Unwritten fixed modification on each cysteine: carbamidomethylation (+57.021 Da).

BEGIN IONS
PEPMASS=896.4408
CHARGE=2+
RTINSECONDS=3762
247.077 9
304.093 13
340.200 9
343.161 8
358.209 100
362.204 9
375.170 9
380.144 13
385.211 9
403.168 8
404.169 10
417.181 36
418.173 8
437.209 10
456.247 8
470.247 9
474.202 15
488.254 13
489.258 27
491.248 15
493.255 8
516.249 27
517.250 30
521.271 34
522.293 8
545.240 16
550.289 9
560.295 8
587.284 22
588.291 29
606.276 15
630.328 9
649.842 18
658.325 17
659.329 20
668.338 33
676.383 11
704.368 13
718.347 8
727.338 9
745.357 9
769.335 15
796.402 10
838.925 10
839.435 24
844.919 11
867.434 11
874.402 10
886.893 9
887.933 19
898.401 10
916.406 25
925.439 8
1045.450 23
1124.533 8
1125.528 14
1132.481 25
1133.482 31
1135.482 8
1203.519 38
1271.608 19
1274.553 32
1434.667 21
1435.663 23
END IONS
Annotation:
- 340.200: y4-H2O
- 358.209: y4
- 521.271: y5
- 587.284: b5-H2O
- 668.338: y6
- 704.368: b6
- 796.402: y7
- 838.925: y14^2
- 839.435: a7
- 867.434: b7
- 887.933: precursor-NH3^2
- 925.439: y8
- 1124.533: b9
- 1271.608: b10
- 1434.667: b11
- 1435.663: b11 iso1
Assignment: DRFVSVYEQFYPGGK 99%
Modified residues: none; Formula: C84H118N20O24; Bond coverage: 7 of 14; Measured neutral mass: 1790.867 Da

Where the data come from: Material from Adineta vaga was analysed. Sample conditions: material: whole animal soluble protein extract. Proteins were digested with trypsin. These spectra were measured on timsTOF Pro.